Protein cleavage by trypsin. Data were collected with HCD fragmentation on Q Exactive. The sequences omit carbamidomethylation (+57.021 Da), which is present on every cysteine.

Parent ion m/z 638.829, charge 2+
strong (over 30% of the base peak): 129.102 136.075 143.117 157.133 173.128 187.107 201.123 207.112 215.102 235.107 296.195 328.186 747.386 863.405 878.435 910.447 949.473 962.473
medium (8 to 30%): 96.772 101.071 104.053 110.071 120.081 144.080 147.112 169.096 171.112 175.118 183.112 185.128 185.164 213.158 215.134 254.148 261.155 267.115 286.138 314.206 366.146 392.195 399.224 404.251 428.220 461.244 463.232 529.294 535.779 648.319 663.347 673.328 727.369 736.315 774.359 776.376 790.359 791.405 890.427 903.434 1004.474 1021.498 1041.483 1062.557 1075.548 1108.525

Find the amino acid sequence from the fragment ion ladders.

Precursor m/z = 638.829, charge = 2+, neutral mass = 1275.643 Da.

In the y series, reading runs from the C-terminus and begins at water plus a proton (19.018):
y1 147.112: +128.094 = K
y2 261.155: +114.043 = N
y3 392.195: +131.040 = M
y4 463.232: +71.037 = A
y6 663.347: +200.115 = a gap consistent with L/I + S, or T + V
y7 791.405: +128.058 = Q
y8 878.435: +87.030 = S
y9 949.473: +71.038 = A
y10 1062.557: +113.084 = L/I
Mass difference, last y ion to MH+: 214.09 = a gap consistent with D + V

We read the b series from the N-terminus, starting from a proton (1.007):
b2 215.102: +214.095 = a gap consistent with D + V
b3 328.186: +113.084 = L/I
b4 399.224: +71.038 = A

Putting the steps together: (214.095 Da)LASQ(200.115 Da)AMNK. This is not a full sequence. Leu and Ile weigh the same, so both are written L.

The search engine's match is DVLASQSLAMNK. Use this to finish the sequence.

DV weighs 214.095, for the gap of 214.095.
SL weighs 200.116, for the gap of 200.115.
Its calculated mass is 1275.649 Da, and the precursor gives 1275.643.

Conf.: near certain
Peaks accounted for:
147.112  y1
261.155  y2
392.195  y3
463.232  y4
663.347  y6
791.405  y7
878.435  y8
949.473  y9
1062.557  y10
215.102  b2
328.186  b3
399.224  b4
129.102  y1-H2O
187.107  a2
101.071  Q immonium
104.053  M immonium